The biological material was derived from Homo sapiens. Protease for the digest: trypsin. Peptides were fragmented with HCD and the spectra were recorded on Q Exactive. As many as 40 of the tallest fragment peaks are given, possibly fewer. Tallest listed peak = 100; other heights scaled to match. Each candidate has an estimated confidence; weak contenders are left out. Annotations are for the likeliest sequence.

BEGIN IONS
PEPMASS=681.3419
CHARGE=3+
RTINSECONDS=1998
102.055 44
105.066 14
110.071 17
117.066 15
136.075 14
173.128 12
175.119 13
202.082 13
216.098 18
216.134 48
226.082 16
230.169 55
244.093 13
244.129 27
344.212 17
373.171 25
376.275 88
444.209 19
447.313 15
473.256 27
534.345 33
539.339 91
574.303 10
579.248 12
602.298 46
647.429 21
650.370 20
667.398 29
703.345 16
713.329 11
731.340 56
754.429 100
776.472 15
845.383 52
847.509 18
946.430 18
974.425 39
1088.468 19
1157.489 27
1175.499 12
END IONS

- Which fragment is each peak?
  376.275 y1; 539.339 y2; 667.398 y3; 754.429 y4; 344.212 b1; 473.256 b2; 602.298 b3; 731.340 b4; 845.383 b5; 974.425 b6; 1088.468 b7; 1175.499 b8; 650.370 y3-NH3; 713.329 b4-H2O; 1157.489 b8-H2O; 574.303 a3; 703.345 a4; 946.430 a6; 202.082 int(NS); 216.098 int(SQ); 226.082 int(EN-H2O); 244.093 int(EN); 444.209 int(ENSI); 102.055 E immonium; 136.075 Y immonium; 230.169 intact tag

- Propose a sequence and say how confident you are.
    (+229.16)-NEEENENSISQYK(+229.16) (secure)

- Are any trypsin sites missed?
  None were missed.